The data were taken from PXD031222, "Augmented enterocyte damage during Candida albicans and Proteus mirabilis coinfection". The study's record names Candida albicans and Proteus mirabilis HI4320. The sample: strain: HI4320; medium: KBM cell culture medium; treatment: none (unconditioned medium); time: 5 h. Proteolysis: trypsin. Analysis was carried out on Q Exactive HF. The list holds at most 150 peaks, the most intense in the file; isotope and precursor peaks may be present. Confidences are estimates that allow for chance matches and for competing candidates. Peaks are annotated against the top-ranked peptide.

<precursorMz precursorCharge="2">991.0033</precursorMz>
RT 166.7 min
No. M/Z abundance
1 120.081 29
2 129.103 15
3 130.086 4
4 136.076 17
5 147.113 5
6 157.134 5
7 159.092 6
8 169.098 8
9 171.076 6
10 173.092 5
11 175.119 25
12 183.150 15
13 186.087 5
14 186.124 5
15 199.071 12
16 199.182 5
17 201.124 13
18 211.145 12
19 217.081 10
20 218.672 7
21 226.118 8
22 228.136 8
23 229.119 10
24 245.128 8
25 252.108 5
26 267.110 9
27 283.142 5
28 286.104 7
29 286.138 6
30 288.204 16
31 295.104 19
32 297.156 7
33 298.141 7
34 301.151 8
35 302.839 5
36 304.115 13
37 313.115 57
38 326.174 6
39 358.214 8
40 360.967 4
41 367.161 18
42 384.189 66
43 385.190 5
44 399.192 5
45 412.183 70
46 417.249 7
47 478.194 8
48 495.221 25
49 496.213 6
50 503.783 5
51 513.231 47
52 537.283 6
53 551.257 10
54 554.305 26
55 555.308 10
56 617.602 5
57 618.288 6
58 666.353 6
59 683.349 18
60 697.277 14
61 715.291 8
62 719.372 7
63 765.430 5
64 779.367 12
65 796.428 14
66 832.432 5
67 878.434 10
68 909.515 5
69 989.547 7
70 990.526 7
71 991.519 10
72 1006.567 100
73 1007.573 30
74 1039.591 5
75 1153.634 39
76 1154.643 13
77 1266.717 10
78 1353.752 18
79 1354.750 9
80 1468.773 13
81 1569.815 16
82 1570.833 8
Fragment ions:
m/z 120.081: F immonium
m/z 171.076: a2
m/z 175.119: y1
m/z 183.150: int PL-28
m/z 199.071: b2
m/z 201.124: int VT
m/z 211.145: int PL
m/z 217.081: int TD
m/z 245.128: int FP
m/z 267.110: int EH
m/z 283.142: int SNV-18
m/z 286.104: int TDS-18
m/z 288.204: y2
m/z 295.104: b3-18
m/z 301.151: int SNV
m/z 304.115: int TDS
m/z 313.115: b3
m/z 358.214: int LFP
m/z 384.189: a4
m/z 385.190: a4 13C
m/z 412.183: b4
m/z 417.249: y3
m/z 495.221: b5-18
m/z 503.783: y8^2
m/z 513.231: b5
m/z 537.283: y4-17
m/z 554.305: y4
m/z 555.308: y4 13C
m/z 683.349: y5
m/z 697.277: b7-18
m/z 715.291: b7
m/z 719.372: int PLLEHE
m/z 796.428: y6
m/z 909.515: y7
m/z 1006.567: y8
m/z 1007.573: y8 13C
m/z 1153.634: y9
m/z 1154.643: y9 13C
m/z 1266.717: y10
m/z 1353.752: y11
m/z 1354.750: y11 13C
m/z 1468.773: y12
m/z 1569.815: y13
Top hit: [-17.0265]-QSNVTDSLFPLLEHELR (high)
Molecular formula: C88H137N23O29
Bonds covered: 15 of 16
Protein match: DNA-damage-inducible protein (PMI1958, B4F0H6)
Position in protein: 10-26
Observed mass: 1979.992 Da
Order taken from the database: Q1-S2